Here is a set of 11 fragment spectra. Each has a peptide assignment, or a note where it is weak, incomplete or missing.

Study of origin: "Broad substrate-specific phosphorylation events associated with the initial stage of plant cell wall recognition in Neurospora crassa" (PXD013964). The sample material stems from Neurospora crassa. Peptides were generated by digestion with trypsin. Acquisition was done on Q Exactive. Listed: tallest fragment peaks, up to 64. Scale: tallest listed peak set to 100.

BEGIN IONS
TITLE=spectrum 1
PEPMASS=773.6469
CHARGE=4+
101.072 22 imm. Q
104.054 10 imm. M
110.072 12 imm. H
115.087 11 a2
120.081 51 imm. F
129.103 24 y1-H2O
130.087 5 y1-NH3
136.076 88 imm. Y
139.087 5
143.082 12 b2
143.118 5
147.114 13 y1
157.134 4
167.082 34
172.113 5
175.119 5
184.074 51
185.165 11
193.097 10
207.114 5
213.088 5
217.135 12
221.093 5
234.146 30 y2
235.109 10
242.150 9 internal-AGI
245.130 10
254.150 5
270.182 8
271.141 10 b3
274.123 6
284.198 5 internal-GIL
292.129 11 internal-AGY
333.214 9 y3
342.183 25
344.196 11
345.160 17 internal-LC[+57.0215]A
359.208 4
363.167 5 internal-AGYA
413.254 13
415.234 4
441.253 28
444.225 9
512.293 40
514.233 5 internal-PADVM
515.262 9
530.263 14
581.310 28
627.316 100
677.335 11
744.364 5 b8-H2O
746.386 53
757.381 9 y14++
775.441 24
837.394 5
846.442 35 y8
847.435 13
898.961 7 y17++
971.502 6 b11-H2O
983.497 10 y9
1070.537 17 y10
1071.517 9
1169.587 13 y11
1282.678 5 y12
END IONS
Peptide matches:
* AAQTGVSFVAGYAAGILC[+57.0215]AIVSHPADVMVSK via the M+1 peak 90%

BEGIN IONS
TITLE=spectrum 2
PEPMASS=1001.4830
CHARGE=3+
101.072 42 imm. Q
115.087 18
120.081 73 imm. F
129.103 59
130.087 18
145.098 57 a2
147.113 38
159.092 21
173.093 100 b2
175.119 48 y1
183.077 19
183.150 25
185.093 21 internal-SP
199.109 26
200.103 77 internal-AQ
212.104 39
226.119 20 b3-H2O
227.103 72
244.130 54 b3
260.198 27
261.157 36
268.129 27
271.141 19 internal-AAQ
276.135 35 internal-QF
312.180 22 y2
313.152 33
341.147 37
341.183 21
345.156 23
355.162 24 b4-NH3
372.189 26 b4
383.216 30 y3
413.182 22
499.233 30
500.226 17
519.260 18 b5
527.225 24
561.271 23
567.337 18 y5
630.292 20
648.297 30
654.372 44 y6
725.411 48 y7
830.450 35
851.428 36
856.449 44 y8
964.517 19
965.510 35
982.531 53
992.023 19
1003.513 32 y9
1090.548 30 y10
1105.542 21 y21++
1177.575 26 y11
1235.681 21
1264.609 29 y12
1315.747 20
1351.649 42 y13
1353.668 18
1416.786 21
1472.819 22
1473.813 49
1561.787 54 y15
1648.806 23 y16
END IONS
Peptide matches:
* TAAQFSVSPSTFQ[+0.9840]SPISSSSFMASALAHR via the M+1 peak 75%
* TAAQFSVSPSTFQSPISSSSFMASALAHR via the M+2 peak 15%

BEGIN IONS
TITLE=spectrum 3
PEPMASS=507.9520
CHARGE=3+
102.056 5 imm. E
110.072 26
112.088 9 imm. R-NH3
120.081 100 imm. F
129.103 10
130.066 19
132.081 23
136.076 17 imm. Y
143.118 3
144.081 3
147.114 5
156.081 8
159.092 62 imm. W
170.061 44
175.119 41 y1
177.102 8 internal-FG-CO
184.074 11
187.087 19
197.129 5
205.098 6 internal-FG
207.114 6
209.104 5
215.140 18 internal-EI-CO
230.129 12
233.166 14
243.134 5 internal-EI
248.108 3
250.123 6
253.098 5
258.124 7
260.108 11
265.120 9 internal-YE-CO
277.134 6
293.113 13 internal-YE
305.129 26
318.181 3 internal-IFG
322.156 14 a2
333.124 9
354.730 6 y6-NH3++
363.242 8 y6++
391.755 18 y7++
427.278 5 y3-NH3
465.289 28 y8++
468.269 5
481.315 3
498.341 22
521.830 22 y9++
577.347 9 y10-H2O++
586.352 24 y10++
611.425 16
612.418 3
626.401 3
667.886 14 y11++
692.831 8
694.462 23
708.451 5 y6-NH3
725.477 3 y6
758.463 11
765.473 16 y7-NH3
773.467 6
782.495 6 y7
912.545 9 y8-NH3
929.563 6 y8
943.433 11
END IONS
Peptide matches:
* WYEIFGPALLRR via the M+1 peak 99%

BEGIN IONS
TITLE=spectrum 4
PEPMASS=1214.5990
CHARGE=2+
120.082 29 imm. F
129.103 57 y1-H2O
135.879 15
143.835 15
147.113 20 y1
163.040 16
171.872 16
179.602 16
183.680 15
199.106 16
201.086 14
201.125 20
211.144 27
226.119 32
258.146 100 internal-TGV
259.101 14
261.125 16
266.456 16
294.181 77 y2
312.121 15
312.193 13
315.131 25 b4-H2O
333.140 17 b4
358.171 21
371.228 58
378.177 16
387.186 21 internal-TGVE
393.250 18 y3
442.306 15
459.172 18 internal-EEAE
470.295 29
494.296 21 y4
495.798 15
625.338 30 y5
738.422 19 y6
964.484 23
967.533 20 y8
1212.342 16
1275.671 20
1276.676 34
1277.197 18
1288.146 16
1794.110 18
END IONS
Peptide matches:
* SSTGVEEAELENTLTQIMTVFK via the M+1 peak 75%
* SSTGVEEAELEN[+0.9840]TLTQIMTVFK 15%

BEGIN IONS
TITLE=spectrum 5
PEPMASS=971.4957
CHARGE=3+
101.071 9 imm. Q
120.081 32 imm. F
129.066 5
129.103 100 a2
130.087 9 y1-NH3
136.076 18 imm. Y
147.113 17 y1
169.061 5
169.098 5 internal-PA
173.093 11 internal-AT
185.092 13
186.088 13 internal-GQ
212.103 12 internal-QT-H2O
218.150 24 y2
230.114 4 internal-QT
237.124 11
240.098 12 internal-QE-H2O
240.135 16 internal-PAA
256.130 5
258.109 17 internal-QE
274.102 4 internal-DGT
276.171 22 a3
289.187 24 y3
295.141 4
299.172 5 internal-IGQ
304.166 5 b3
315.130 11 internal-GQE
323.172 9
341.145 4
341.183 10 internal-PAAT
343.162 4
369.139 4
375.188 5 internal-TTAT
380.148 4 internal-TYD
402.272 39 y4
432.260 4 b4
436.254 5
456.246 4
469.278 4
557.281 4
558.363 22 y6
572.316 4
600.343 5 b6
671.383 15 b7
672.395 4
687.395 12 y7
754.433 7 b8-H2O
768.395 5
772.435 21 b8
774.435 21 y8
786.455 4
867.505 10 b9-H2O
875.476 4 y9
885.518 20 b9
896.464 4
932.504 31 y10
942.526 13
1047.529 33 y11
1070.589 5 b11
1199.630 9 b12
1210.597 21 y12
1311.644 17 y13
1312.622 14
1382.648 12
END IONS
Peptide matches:
* VGFKPAATIGQEQTTATYDGTSEGVLAAK via the M+1 peak 98%

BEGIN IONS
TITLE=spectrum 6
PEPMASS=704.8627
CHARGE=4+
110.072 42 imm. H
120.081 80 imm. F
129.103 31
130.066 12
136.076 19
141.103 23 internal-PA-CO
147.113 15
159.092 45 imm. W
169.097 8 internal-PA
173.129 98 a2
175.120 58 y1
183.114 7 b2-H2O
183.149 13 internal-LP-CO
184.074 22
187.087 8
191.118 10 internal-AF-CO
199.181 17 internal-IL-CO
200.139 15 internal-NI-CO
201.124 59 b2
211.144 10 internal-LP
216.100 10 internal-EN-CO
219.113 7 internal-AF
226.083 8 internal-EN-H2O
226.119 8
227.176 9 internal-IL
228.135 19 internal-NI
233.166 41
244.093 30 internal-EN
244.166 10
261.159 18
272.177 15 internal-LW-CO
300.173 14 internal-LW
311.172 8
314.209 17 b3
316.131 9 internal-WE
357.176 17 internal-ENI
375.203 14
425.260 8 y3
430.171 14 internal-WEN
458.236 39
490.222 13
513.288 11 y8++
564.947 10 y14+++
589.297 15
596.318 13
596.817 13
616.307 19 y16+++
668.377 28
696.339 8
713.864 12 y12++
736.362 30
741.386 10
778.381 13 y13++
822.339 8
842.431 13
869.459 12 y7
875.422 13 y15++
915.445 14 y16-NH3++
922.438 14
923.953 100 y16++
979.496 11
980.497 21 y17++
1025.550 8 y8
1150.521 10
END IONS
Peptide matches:
* SILWENILPGHENATDRPAFEIHR via the M+1 peak 95%
* SILWEN[+0.9840]ILPGHENATDRPAFEIHR 5%

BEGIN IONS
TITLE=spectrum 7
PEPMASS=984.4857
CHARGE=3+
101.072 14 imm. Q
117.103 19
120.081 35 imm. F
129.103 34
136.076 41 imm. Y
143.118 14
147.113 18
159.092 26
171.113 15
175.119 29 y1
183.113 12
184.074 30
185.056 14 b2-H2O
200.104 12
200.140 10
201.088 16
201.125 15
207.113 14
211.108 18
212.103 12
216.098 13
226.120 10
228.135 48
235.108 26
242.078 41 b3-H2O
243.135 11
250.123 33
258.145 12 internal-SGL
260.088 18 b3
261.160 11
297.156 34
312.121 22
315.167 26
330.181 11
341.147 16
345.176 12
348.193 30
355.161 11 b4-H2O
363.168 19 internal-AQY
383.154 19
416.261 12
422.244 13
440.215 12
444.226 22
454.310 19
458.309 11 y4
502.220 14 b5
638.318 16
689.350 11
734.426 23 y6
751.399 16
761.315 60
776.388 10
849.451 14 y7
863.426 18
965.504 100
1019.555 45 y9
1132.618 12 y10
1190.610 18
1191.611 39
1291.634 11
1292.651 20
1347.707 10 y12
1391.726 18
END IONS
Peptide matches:
* DSGLEVAQYAYYDKNTIGLDFEGLIR via the M+1 peak 85%

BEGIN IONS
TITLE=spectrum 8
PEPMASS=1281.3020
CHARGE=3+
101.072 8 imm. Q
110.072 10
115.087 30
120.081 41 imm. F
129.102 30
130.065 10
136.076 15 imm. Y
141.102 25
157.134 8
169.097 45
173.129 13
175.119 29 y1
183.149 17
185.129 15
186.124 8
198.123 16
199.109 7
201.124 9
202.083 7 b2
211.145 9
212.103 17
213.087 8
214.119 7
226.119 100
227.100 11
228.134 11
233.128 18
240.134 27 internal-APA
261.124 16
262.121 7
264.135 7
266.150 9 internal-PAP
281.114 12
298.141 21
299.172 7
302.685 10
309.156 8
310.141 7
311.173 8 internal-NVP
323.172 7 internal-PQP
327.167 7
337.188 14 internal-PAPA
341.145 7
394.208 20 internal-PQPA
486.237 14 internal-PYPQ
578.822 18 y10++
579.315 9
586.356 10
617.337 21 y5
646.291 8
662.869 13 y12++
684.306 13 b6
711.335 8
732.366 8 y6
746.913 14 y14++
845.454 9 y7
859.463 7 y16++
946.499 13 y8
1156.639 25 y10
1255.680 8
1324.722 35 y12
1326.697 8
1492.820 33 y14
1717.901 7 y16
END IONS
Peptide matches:
* NSPDNRPQS[+79.9663]FAELLNVPYPQPAPAPLTLDNSQLR via the M+2 peak 75%
* NSPDNRPQSFAELLNVPY[+79.9663]PQPAPAPLTLDNSQLR via the M+2 peak 5%
* NSPDNRPQS[+79.9663]FAELLN[+0.9840]VPYPQPAPAPLTLDNSQLR via the M+1 peak 5%

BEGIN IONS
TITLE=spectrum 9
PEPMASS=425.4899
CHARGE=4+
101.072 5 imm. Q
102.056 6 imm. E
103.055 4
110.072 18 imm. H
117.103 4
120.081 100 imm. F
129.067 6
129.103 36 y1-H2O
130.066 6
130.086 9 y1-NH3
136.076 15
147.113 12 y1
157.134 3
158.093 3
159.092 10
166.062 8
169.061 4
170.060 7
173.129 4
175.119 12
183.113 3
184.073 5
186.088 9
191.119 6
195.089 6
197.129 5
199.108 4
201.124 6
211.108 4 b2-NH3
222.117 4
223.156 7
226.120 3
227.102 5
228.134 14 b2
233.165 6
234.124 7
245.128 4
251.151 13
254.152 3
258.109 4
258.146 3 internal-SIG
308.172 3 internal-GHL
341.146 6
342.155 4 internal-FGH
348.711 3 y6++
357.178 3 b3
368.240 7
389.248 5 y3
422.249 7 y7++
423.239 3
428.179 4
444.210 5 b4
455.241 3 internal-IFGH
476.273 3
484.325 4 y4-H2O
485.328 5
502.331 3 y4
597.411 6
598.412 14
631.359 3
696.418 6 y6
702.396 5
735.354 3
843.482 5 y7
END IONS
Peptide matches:
* VQESIGQIFGHLNKK via the M+1 peak 99%

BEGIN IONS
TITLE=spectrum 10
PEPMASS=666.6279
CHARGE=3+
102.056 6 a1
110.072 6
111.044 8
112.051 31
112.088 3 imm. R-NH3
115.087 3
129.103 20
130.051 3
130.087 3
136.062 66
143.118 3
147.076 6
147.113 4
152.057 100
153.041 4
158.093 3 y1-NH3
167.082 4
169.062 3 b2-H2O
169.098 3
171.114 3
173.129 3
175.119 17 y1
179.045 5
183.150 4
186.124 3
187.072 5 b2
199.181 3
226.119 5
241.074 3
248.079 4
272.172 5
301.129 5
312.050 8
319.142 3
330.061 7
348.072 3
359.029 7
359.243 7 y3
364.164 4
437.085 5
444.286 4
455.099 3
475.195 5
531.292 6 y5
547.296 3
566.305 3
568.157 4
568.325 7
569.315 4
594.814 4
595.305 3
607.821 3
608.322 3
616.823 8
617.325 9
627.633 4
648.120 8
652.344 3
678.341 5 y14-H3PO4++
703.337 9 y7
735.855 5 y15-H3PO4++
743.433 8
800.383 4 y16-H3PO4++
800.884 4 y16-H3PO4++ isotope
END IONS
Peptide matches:
* EGLEDGRQS[+79.9663]GGKGDGDLAR via the M+1 peak 90%

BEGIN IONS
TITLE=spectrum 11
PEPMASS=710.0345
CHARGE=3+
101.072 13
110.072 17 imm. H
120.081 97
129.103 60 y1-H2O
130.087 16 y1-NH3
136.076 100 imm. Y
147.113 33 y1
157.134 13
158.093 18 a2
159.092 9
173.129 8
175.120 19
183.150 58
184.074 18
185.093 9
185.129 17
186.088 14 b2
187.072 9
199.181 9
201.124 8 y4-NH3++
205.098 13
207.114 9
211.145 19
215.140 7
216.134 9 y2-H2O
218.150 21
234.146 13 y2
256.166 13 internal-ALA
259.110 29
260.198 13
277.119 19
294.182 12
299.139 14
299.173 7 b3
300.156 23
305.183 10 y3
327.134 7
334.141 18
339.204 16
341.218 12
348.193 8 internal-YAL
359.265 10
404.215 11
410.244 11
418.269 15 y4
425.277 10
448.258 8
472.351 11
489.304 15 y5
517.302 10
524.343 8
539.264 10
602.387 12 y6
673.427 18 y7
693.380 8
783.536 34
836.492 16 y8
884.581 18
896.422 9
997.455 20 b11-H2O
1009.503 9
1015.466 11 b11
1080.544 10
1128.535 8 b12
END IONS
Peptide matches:
* NAIGAHGGSYSIYYALALASK via the M+1 peak 99%